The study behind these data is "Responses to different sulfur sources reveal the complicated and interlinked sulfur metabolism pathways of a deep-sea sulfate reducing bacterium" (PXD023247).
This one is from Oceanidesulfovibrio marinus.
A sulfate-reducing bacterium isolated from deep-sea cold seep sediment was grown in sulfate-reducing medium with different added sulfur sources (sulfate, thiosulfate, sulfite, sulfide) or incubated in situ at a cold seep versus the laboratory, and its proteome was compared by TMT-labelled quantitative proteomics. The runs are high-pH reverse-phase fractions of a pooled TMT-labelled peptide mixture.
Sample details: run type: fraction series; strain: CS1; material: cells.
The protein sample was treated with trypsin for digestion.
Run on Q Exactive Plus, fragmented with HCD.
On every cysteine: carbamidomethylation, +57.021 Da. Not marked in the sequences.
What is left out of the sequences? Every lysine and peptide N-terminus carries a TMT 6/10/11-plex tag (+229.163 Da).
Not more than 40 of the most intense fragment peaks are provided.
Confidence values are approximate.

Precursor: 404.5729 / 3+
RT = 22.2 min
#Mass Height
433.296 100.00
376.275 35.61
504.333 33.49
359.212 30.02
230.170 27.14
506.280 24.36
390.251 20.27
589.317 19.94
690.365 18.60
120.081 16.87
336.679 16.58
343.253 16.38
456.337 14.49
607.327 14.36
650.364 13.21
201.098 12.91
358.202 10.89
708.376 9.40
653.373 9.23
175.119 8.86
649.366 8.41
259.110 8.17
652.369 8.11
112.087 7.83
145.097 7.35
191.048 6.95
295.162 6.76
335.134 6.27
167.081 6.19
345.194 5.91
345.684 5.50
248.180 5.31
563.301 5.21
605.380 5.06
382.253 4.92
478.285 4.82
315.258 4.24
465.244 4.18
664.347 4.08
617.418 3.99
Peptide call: EFTTAGK
Est. probability: 99%
Precursor error: +0.4 ppm; Share of listed intensity explained: 59%; Cleavages seen: 6 of 6; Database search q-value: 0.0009; Organism: Oceanidesulfovibrio marinus; Residues the ladder does not order: none
Annotation: 120.081 (imm. F), 230.170 (intact tag), 359.212 (b1+), 376.275 (y1+), 433.296 (y2+), 478.285 (a2+), 504.333 (y3+), 506.280 (b2+), 589.317 (b3-H2O+), 605.380 (y4+), 607.327 (b3+), 690.365 (b4-H2O+), 708.376 (b4+)